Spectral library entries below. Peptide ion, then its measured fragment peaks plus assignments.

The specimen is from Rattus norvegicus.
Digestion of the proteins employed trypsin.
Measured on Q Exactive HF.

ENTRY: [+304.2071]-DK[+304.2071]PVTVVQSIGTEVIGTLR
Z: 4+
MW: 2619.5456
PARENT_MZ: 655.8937
m/z (Th)	abundance	ion
120.081	0.096
173.128	0.070
175.119	0.083	y1
229.155	0.104
305.215	0.085	intact tag
323.225	0.062
388.289	0.081
446.272	0.159	y4
451.320	0.091
559.357	0.197	y5
619.376	0.087
658.426	0.191	y6
661.384	0.171
706.408	0.120
762.390	0.094
774.469	0.239
787.468	0.128	y7
805.475	0.139
852.544	0.210	b2
888.510	0.126	y8
927.527	0.145	y9-H2O
945.537	0.630	y9
965.487	0.059
987.581	0.058
1048.665	0.246	b4
1058.623	0.093	y10
1077.570	0.076
1097.655	0.070
1127.644	0.067	y11-H2O
1131.703	0.457	b5-H2O
1145.654	0.147	y11
1149.713	0.727	b5
1210.738	0.067
1220.787	0.139	a6
1230.771	0.194	b6-H2O
1248.782	1.000	b6
1347.850	0.586	b7
1475.909	0.234	b8
1544.930	0.354	b9-H2O
1562.941	0.205	b9
Est. probability: 0.99

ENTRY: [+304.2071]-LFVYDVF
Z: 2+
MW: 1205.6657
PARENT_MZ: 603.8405
m/z (Th)	abundance	ion
120.081	0.309	imm(F)
136.076	0.639	imm(Y)
143.118	0.019
166.086	0.179	y1
174.632	0.017
187.108	0.132	int DV-CO
215.102	0.021	int DV
219.149	0.019
228.134	0.018
230.170	0.040
233.180	0.024
235.144	0.025
248.194	0.030
251.103	0.030	int YD-CO
251.204	0.026
262.071	0.033
265.155	0.067	y2
279.097	0.235	int YD
305.214	0.085	intact tag
332.160	0.017
348.256	0.230
366.267	0.049
378.166	0.049	int VYD
390.304	0.104	a1
418.298	0.467	b1
446.233	0.021
451.320	0.057
532.386	0.042
537.372	0.066	a2
539.281	0.024
564.365	0.022
565.366	1.000	b2
636.440	0.121	a3
663.432	0.019
664.435	0.917	b3
799.503	0.022	a4
827.498	0.115	b4
865.512	0.028
870.540	0.017
942.525	0.898	b5
Est. probability: 0.98

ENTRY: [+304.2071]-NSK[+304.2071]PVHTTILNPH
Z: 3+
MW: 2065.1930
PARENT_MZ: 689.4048
m/z (Th)	abundance	ion
110.071	0.479	imm(H)
156.077	0.750	y1
230.170	0.199
233.180	0.121
235.119	0.640	y2-H2O
253.130	0.950	y2
305.215	0.161	intact tag
323.225	0.267
451.320	0.112
548.374	0.105
938.591	0.359	b3
1106.718	0.126	a5
1118.615	0.138
1134.713	0.479	b5
1189.686	0.120
1191.715	0.493
1243.777	0.172	a6
1250.753	0.252
1260.738	0.461
1271.772	0.601	b6
1278.748	0.873
1349.823	0.246
1353.811	0.105
1372.819	0.434	b7
1429.839	0.336
1437.845	0.245
1445.875	0.140	a8
1455.856	1.000	b8-H2O
1473.867	0.829	b8
1542.921	0.165	y11-H2O
1558.955	0.294	a9
1568.941	0.426	b9-H2O
1586.950	0.414	b9
1657.952	0.388
1700.036	0.178	b10
1769.060	0.097
1814.077	0.610	b11
1892.053	0.101
1910.074	0.271
2048.177	0.108
Est. probability: 0.99